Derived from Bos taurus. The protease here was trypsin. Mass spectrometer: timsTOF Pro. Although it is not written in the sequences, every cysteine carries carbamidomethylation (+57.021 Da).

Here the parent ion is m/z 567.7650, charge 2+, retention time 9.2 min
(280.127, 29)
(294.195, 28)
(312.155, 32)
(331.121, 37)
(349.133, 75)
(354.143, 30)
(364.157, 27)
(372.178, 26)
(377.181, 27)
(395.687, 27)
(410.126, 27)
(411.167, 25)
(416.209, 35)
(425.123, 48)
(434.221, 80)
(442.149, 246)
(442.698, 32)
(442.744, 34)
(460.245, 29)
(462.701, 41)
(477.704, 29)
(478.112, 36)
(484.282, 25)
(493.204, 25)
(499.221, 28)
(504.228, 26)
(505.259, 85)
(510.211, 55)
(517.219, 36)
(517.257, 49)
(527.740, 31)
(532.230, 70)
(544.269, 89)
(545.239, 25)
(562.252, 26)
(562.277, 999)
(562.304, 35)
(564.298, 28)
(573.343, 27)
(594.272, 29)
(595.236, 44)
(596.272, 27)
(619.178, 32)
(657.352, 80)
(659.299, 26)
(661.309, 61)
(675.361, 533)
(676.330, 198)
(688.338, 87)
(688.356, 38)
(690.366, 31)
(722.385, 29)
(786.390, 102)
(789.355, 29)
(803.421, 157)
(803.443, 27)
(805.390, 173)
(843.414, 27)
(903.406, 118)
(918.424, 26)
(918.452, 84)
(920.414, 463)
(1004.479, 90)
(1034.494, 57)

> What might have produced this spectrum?
ESDQLGADATK (prob. 99%)

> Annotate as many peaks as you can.
331.121  int(SDQ)
416.209  y4-H2O
434.221  y4
442.149  b4-H2O
505.259  y5
544.269  y6-H2O
562.277  y6
657.352  y7-H2O
675.361  y7
786.390  y8-NH3
803.421  y8
918.452  y9

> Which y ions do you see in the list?
y4, y5, y6, y7, y8 and y9.

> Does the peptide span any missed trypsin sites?
Zero.